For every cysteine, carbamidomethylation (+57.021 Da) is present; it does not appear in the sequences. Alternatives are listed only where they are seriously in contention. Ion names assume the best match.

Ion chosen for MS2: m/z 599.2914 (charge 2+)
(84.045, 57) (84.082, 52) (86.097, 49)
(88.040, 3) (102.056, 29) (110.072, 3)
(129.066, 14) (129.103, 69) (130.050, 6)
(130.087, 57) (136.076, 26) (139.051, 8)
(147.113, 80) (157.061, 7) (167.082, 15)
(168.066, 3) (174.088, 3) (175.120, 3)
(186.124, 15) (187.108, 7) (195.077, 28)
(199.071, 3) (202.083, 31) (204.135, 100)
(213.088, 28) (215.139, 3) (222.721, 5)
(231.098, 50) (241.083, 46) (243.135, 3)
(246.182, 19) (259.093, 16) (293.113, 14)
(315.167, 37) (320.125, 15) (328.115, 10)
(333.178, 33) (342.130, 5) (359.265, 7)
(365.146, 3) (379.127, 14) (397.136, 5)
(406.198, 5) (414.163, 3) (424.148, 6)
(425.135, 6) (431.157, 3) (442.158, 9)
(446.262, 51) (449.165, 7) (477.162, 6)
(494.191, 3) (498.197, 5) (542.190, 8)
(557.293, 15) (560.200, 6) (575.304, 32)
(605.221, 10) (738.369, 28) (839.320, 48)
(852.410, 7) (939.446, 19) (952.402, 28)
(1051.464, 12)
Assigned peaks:
| m/z | ion |
|---|---|
| 147.11 | y1+ +K |
| 246.18 | y2+ +V |
| 359.27 | y3+ +I |
| 498.20 | b4+ |
| 839.32 | b7+ +PED |
| 952.40 | b8+ +I |
| 1051.46 | b9+ +V |
| 129.10 | y1-H2O+ |
| 130.09 | y1-NH3+ |
| 84.05 | a1+ |
| 199.07 | a2+ |
| 342.13 | int PED |
| 84.08 | Imm-K-NH3 |
| 86.10 | Imm-L/I |
| 88.04 | Imm-D |
| 102.06 | Imm-E |
Likeliest peptide: (-17.03)-QDDRPEDIVK 90%
Modified residues: cyclisation to pyroglutamate on the N-terminus
Formula: C50H80N14O20
Error: +0.8 ppm
Bonds covered: 4 of 9
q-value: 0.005
Protein: Uncharacterized protein (SMACR_08461, A0A8S8ZEN4)
Protein positions: 255-264
Precursor neutral mass: 1196.568 Da

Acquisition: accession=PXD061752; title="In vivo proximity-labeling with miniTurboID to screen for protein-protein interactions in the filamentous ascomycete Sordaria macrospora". Sample source (organism): Sordaria macrospora. Proximity labeling (BioID) with a smaller miniTurboID biotin ligase was tested in the filamentous fungus Sordaria macrospora, using the STRIPAK interactor SCI1 as bait. Strains expressing SCI1-TurboID, SCI1-miniTurboID (complementing a sci1 deletion) or free TurboID (control) were grown in three biological replicates, and biotinylated proteins were enriched and identified by label-free LC-MS. Sample conditions: material: mycelium, biotin affinity-enriched proteins; medium: Biomalt maize medium. Protease for the digest: trypsin. Instrument: Q Exactive HF. Multiply charged fragments may be listed at their singly charged m/z, since the data were charge-deconvoluted.